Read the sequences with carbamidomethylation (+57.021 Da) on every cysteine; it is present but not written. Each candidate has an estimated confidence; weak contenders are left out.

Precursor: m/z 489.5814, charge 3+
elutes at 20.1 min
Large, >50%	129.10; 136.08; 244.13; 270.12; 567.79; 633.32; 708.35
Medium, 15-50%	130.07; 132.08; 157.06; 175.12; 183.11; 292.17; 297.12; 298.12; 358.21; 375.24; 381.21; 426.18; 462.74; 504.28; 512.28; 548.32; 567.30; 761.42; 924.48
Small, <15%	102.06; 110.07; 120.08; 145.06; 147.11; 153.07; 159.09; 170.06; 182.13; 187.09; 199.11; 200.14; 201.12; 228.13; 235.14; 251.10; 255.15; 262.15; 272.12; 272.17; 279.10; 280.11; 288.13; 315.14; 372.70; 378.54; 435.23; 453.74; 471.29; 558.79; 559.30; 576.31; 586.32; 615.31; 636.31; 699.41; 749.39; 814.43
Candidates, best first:
1. EWQVYKEEISR, probability 0.99
Chemical formula: C66H99N17O21; Monoisotopic mass: 1465.7201 Da; Precursor error: +1.5 ppm; Matched intensity: 57%; Source protein: Transcription factor A, mitochondrial (TFAM, Q00059); Measured neutral mass: 1465.722 Da
Ions assigned: 633.32 y5; 244.13 y4-NH3^2; 136.08 immonium Y; 567.79 y9-NH3^2; 462.74 y7^2; 298.12 b2-H2O; 761.42 y6; 426.18 b3-H2O; 381.21 y6^2; 924.48 y7; 504.28 y4; 512.28 y8^2; 358.21 y3-NH3; 375.24 y3; 567.30 y9-H2O^2; 292.17 internal-YK; 175.12 y1; 183.11 internal-IS-H2O; 200.14 internal-QV-CO; 262.15 y2; 102.06 a1; 288.13 a2; 576.31 y9^2; 372.70 y6-NH3^2; 159.09 immonium W; 201.12 internal-IS; 615.31 y5-H2O; 315.14 internal-WQ; 228.13 internal-QV; 453.74 y7-H2O^2

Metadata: The sample derives from Homo sapiens. Fragmentation = HCD.